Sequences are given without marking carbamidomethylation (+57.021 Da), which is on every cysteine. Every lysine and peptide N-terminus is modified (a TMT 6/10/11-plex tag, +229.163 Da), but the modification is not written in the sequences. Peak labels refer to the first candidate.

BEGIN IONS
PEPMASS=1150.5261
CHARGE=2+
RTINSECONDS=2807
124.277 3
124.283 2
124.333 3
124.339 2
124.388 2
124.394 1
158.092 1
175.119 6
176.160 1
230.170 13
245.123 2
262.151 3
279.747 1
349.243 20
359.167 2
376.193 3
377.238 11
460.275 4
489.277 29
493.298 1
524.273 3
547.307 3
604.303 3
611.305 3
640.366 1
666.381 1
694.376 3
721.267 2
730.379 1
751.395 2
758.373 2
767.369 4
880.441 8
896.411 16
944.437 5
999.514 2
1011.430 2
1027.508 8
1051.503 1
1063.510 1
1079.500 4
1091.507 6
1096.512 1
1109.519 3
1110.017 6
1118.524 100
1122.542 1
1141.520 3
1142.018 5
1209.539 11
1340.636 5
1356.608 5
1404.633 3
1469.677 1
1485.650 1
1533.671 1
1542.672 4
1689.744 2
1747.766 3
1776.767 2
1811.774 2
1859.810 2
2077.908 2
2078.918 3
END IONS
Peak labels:
ion	m/z
precursor-CH4SO++	1118.524
y4	489.277
a1	349.243
y7	896.411
whole tag	230.170
b1	377.238
y10	1209.539
b6-CH4SO	880.441
b7-CH4SO	1027.508
b7	1091.507
y1	175.119
b6	944.437
y11	1356.608
b10-CH4SO	1340.636
precursor-NH3++	1142.018
b2-CH4SO	460.275
y6	767.369
y13	1542.672
b13-CH4SO	1747.766
b10	1404.633
b2	524.273
b3	611.305
b3-CH4SO	547.307
b4-CH4SO	694.376
y5	604.303
precursor-H2O++	1141.520
y3	376.193
y2	262.151
b4	758.373
y16-CH4SO	1859.810
y14	1689.744
y15	1776.767
b5-CH4SO	751.395
y3-NH3	359.167
internal PTDEYD	721.267
y2-NH3	245.123
b13	1811.774
y8	1011.430
y12	1485.650
b11-CH4SO	1469.677
b11	1533.671
y1-NH3	158.092
a4	730.379
a7	1063.510
Proposed peptides:
1. FM(ox)SFGEFPTDEYDLNSR	0.99
Modified residues: oxidation on M2
Chemical formula: C100[13C]4H147N22[15N]O34S
Calculated monoisotopic mass: 2299.0306 Da
Mass error: +3.1 ppm
Cleavages seen: 15 of 16
Organism: Oceanidesulfovibrio marinus
Measured neutral mass: 2299.038 Da
Peptide ends: one end was not made by the enzyme
Residues whose order the peaks leave open: P8-T9

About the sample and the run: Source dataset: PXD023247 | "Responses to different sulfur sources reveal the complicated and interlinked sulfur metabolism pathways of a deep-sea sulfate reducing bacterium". Species of origin: Oceanidesulfovibrio marinus. Experimental condition: run type: fraction series; strain: CS1; material: cells. Digestion enzyme: trypsin. Note that the data were acquired on Q Exactive Plus with HCD fragmentation.